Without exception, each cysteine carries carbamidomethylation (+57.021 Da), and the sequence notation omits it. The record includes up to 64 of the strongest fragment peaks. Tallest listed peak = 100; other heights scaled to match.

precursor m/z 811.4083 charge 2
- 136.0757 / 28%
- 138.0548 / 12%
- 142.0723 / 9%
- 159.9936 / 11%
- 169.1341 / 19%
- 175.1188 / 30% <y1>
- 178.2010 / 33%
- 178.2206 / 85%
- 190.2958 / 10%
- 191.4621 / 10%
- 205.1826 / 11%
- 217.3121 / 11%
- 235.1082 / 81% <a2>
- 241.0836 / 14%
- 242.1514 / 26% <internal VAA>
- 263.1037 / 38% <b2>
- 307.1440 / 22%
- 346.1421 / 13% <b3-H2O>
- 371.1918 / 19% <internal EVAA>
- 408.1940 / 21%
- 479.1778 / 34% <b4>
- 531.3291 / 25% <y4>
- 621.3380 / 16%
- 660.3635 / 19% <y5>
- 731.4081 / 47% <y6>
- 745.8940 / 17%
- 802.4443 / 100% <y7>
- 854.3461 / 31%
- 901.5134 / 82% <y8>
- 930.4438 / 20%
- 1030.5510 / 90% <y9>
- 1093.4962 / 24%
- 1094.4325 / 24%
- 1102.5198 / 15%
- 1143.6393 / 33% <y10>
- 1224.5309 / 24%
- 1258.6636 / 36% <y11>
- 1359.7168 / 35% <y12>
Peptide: DFTDLEVAAEKIDR
Probability: 99%
Could also be: nothing close
Modifications: none | Formula: C70H112N18O26 | Theoretical neutral mass: 1620.7995 Da | Precursor mass error: +1.6 ppm | Backbone bonds with an ion: 10 of 13 | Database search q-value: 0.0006 | Measured neutral mass: 1620.802 Da | Cleavage: one end was not made by the enzyme | Order not shown by the fragments: D1-F2, K11-D13

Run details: The analysed material came from Macaca mulatta. Sample conditions: material: depleted plasma; health: cortical injury of primary motor cortex; time: 14 days after injury (before second infusion). Digest: trypsin. Spectra were acquired by HCD fragmentation; the instrument was Orbitrap Fusion Lumos.